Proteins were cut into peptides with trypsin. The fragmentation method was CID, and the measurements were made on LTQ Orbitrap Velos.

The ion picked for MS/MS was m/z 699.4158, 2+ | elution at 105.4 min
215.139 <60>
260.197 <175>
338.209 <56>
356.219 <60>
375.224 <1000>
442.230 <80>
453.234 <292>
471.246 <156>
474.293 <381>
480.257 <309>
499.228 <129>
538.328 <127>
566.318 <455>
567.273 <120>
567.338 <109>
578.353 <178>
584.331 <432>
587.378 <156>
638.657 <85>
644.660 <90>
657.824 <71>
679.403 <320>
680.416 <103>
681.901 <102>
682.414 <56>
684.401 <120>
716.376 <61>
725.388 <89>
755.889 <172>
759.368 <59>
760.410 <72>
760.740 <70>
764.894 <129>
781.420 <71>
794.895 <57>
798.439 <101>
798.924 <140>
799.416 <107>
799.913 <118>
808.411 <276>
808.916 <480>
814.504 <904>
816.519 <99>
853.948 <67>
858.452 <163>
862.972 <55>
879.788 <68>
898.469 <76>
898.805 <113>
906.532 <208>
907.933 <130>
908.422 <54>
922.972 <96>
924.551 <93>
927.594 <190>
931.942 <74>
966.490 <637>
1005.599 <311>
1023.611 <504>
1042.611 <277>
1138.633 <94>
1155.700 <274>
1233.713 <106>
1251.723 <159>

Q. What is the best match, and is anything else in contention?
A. EILDIINLVDIK
Certainty: 0.99

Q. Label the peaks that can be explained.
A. 215.139 -> a2 | 260.197 -> y2 | 338.209 -> b3-18 | 356.219 -> b3 | 375.224 -> y3 | 442.230 -> internal-NLVD | 453.234 -> b4-18 | 471.246 -> b4 | 474.293 -> y4 | 566.318 -> b5-18 | 578.353 -> y10^2 | 584.331 -> b5 | 587.378 -> y5 | 679.403 -> b6-18 | 814.504 -> y7 | 906.532 -> b8-18 | 927.594 -> y8 | 1005.599 -> b9-18 | 1023.611 -> b9 | 1042.611 -> y9 | 1138.633 -> b10 | 1155.700 -> y10 | 1233.713 -> b11-18 | 1251.723 -> b11

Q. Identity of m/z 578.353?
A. m/z: 578.353 | Ion: y10^2 | Description: the last 10 residues (LDIINLVDIK), charge 2+